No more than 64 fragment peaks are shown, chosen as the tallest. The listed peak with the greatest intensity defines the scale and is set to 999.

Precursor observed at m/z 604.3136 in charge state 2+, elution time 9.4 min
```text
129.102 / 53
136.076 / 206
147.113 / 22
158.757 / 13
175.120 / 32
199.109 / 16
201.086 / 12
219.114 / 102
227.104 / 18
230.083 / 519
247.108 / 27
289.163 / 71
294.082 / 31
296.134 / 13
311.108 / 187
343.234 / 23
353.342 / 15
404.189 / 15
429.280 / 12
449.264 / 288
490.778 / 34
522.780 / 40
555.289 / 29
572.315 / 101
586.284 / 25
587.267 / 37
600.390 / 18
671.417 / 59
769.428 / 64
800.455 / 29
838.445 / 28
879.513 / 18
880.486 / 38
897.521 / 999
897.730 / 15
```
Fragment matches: y1+ (147.113) | y3+ (343.234) | y5+ (600.390) | y6+ (671.417) | y7+ (800.455) | y8+ (897.521) | y8++ (449.264) | y9++ (522.780) | b2+ (311.108) | y1-H2O+ (129.102) | y8-H2O+ (879.513) | y8-NH3+ (880.486) | y9-CH4SO++ (490.778) | b2-CH4SO+ (247.108) | precursor-CH4SO++ (572.315) | int. PE-CO (199.109) | int. EA (201.086) | int. PE (227.104) | int. PEATR (555.289) | imm Y (136.076)
Top candidate: YM[Oxidation]PEATRPVK (99%)
Modifications: oxidation on M2 | Monoisotopic mass: 1206.6067 Da | Mass error: +4.9 ppm | Intensity explained: 69% | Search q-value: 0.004 | From protein: Succinate dehydrogenase / fumarate reductase flavoprotein subunit (SAMN02745219_03089, A0A1M6L904) | Location: 44-53 | Termini: one end was not made by the enzyme

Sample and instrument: Organism(s): Desulfofundulus sp. TPOSR. Conditions of this sample: strain: TPOSR (DSM 110707); genome: GCF_011393055.1; material: cells; treatment: methanol (20 mM) as electron donor; time: mid-exponential phase. The proteins were cleaved with trypsin. How were the spectra acquired? On Orbitrap Exploris 480, using HCD.